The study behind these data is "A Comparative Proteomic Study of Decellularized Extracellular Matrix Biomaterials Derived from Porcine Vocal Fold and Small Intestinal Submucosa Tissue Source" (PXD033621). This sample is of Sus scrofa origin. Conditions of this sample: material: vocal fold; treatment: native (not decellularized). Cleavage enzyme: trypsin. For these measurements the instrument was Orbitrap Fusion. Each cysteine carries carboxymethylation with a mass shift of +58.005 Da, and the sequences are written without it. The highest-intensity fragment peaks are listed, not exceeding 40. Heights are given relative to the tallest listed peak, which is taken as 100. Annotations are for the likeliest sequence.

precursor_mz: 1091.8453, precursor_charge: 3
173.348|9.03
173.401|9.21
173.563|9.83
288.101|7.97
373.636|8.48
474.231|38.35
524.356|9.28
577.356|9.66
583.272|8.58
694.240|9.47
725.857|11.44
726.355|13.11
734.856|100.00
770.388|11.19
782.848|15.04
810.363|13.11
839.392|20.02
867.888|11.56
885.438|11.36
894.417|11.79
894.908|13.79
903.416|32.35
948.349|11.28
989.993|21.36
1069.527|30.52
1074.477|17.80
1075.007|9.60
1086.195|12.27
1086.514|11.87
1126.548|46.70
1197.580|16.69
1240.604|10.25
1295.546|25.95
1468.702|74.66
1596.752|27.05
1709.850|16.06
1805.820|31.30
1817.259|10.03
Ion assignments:
- y4, 474.231
- y16-H2O++, 725.857
- y16-NH3++, 726.355
- y16++, 734.856
- y17++, 770.388
- b17++, 782.848
- b18++, 839.392
- b19++, 867.888
- y9, 885.438
- b20-H2O++, 894.417
- b20-NH3++, 894.908
- b20++, 903.416
- y22++, 989.993
- y11, 1069.527
- b24++, 1074.477
- y12, 1126.548
- y13, 1197.580
- b14, 1295.546
- y16, 1468.702
- y18, 1596.752
- y19, 1709.850
- b20, 1805.820
Top hit: GPSGP(+15.99)P(+15.99)GP(+15.99)DGNKGEP(+15.99)GVLGAP(+15.99)GTAGPSGPSGLP(+15.99)GER
Est. probability: 10%
Other possibilities: GP(+15.99)SGP(+15.99)P(+15.99)GPDGNKGEP(+15.99)GVLGAP(+15.99)GTAGPSGPSGLP(+15.99)GER (10%); GP(+15.99)SGPP(+15.99)GP(+15.99)DGNKGEP(+15.99)GVLGAP(+15.99)GTAGPSGPSGLP(+15.99)GER (10%); another sequence or form (70%)
These differ only in where the modification sits.